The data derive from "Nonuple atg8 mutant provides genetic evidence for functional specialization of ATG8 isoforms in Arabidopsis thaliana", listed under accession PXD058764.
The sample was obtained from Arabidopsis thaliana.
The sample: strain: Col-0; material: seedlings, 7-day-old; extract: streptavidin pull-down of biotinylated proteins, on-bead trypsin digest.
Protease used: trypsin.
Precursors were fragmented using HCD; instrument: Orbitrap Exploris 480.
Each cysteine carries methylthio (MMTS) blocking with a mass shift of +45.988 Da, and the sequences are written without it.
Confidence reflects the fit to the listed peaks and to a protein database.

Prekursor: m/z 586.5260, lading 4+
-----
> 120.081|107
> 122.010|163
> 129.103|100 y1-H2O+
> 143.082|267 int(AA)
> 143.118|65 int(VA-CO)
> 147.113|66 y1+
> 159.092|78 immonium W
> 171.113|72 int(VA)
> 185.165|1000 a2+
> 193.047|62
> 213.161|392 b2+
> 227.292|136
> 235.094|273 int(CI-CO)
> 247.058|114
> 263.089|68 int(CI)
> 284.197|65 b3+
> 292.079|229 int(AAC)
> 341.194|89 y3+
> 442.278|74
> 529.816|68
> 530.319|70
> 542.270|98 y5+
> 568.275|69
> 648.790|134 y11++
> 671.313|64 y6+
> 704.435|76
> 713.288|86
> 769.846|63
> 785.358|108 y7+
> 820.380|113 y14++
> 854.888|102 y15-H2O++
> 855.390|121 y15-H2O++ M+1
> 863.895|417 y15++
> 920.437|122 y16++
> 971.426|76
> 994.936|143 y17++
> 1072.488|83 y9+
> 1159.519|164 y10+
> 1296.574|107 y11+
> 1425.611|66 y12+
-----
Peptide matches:
1. LVAACISTIEHSTWNESNHGK (confident, 99%)
Modified residues: only the fixed ones
Formula: C99H155N29O33S2
Theoretical neutral mass: 2342.0784 Da
Mass error: -1.5 ppm
Intensity explained: 80%
Bonds covered: 15 of 20
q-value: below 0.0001
Stretches of unproven order: L1-V2, T8-I9, T13-W14, S17-N18, H19-G20